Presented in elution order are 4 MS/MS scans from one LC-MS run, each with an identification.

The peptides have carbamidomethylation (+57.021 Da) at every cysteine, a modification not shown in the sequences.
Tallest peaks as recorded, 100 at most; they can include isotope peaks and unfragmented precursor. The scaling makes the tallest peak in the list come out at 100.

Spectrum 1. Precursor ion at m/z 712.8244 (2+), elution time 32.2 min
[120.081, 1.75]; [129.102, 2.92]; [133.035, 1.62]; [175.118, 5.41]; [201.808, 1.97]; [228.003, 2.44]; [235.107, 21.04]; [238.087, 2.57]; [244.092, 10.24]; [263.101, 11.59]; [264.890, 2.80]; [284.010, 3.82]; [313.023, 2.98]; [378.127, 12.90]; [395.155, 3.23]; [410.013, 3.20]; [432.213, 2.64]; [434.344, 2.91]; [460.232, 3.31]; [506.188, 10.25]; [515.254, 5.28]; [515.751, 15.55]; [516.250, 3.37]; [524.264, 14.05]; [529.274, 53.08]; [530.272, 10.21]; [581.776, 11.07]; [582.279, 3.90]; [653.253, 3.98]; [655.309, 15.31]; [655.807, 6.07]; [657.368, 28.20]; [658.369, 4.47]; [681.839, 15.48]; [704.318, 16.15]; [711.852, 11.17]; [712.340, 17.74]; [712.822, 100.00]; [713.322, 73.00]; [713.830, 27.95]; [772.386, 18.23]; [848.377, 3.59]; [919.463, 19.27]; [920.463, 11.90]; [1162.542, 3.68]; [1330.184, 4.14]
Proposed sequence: DFDQFDKPGAER - firm
Error: -1.8 ppm
From protein: RNA-binding protein 33 (RBM33, Q96EV2)
Protein's organism: Homo sapiens
Residues the ladder does not order: G9-E11
Annotation:
ion	m/z
parent 2+	712.82
parent 2+ isotope	713.32
y5	529.27
y6	657.37
parent 2+ 2nd isotope	713.83
a2	235.11
y8	919.46
y7	772.39
parent-NH3 2+	704.32
y9-NH3 2+	515.75
y11 2+	655.31
y9 2+	524.26
b3	378.13
y8 isotope	920.46
b2	263.10
y10 2+	581.78
b4	506.19
int DQ	244.09
y5 isotope	530.27
y11 2+ isotope	655.81
y1	175.12
y9-H2O 2+	515.25
y6 isotope	658.37
b5	653.25
y10 2+ isotope	582.28
y10	1162.54
y9-NH3 2+ isotope	516.25
y8 2+	460.23
y4	432.21
F immonium	120.08

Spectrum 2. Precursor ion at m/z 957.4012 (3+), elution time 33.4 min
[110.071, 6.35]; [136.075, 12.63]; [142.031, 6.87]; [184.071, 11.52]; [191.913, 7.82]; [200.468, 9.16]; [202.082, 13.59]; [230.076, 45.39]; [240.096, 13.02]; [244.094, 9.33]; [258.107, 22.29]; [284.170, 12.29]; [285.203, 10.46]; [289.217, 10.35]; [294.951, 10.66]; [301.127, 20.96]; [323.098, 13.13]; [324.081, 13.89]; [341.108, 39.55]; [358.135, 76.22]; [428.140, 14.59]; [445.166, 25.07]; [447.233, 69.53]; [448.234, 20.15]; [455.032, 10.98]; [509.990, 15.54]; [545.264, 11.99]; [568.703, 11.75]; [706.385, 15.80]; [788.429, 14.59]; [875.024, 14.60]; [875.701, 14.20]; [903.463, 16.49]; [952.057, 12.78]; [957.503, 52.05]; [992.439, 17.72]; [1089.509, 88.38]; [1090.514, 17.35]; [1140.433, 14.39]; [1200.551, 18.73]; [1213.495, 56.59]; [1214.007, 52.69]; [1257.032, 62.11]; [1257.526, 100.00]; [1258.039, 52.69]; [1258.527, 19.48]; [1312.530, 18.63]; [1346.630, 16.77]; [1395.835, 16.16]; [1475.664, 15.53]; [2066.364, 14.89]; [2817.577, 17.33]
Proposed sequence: NDQSGEQESEYEQEQGEDELVYHK - good
Error: +0.7 ppm
From protein: RNA-binding protein 33 (RBM33, Q96EV2)
Protein's organism: Homo sapiens
Residues the ladder does not order: N1-D2, G5-Q13, E14-Q15, G16-E17, E19-V21, H23-K24
Annotation:
ion	m/z
y21 2+ isotope	1257.53
y9	1089.51
b3	358.14
y3	447.23
y21 2+	1257.03
b2	230.08
b3-NH3	341.11
b4	445.17
int EQ	258.11
int YH	301.13
y3 isotope	448.23
y10-NH3	1200.55
y22-NH3 2+	1312.53
y9 isotope	1090.51
y11	1346.63
y7	903.46
b4-NH3	428.14
y6	788.43
a2	202.08
int EQ-H2O	240.10
Y immonium	136.08
y2	284.17
y9 2+	545.26
int DQ	244.09
H immonium	110.07

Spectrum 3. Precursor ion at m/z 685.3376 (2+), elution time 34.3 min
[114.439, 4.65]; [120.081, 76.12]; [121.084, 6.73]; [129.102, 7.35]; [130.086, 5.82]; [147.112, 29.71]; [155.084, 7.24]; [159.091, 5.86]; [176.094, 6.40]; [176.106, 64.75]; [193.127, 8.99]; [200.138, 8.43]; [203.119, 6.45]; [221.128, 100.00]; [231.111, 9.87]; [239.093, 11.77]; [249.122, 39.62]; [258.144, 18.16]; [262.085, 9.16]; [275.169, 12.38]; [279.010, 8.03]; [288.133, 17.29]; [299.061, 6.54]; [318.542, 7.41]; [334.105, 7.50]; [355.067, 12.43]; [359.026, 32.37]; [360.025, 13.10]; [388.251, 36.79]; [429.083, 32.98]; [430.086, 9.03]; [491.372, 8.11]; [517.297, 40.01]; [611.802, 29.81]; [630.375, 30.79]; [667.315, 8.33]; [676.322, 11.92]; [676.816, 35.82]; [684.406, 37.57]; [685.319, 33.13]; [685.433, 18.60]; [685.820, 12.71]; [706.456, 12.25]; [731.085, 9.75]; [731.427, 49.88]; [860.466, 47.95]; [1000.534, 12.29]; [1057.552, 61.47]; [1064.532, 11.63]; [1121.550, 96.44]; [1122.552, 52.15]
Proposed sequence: FTGGM(ox)ETLELQK - firm
Error: +0.8 ppm
From protein: RNA-binding protein 33 (RBM33, Q96EV2)
Protein's organism: Homo sapiens
Residues the ladder does not order: G4-M5
Annotation:
ion	m/z
a2	221.13
y10	1121.55
F immonium	120.08
y10-CH4SO	1057.55
y10 isotope	1122.55
y6	731.43
y7	860.47
y4	517.30
b2	249.12
y3	388.25
parent-NH3 2+	676.82
y5	630.38
y11 2+	611.80
y1	147.11
y2-NH3	258.14
b3-H2O	288.13
y2	275.17
parent-H2O 2+	676.32
y9	1064.53
b2-H2O	231.11
int GGM(ox)	262.09
int GM(ox)E	334.11
y1-H2O	129.10
F immonium isotope	121.08
y1-NH3	130.09

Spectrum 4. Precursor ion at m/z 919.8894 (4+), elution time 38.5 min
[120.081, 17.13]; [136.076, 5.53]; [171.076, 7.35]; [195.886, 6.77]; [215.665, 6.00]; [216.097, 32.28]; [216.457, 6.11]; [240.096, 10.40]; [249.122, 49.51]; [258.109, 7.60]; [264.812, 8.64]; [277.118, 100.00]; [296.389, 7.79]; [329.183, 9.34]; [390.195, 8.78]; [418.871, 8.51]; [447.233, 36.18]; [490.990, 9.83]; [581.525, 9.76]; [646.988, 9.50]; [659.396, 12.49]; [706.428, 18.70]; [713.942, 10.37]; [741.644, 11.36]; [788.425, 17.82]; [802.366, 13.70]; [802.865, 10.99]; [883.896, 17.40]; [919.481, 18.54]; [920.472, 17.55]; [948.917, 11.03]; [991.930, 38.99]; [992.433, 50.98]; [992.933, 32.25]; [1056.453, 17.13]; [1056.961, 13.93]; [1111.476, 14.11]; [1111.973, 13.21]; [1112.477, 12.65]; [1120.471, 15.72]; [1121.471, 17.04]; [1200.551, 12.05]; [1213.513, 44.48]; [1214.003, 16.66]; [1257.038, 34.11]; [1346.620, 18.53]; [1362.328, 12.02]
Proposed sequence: FELSDNTNDQSGEQESEYEQEQGEDELVYHK - good
Error: +1.1 ppm
From protein: RNA-binding protein 33 (RBM33, Q96EV2)
Protein's organism: Homo sapiens
Residues the ladder does not order: F1-E2, L3-Q10, G12-E13, S16-E17, E19-Q20, E21-D25, E26-V28, Y29-K31
Annotation:
ion	m/z
b2	277.12
y16 2+ isotope	992.43
a2	249.12
y20 2+	1213.51
y16 2+	991.93
y3	447.23
y21 2+	1257.04
int NT	216.10
y16 2+ 2nd isotope	992.93
y11	1346.62
y6	788.43
y14 2+	883.90
F immonium	120.08
y17 2+	1056.45
y18 2+	1120.47
y18-H2O 2+	1111.48
y17 2+ isotope	1056.96
y13 2+	802.37
y18-H2O 2+ isotope	1111.97
y18-H2O 2+ 2nd isotope	1112.48
y10-NH3	1200.55
y13 2+ isotope	802.87
int EQ-H2O	240.10
int EQ	258.11
Y immonium	136.08

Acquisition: Origin (species): Homo sapiens. MS/MS fragmentation: HCD.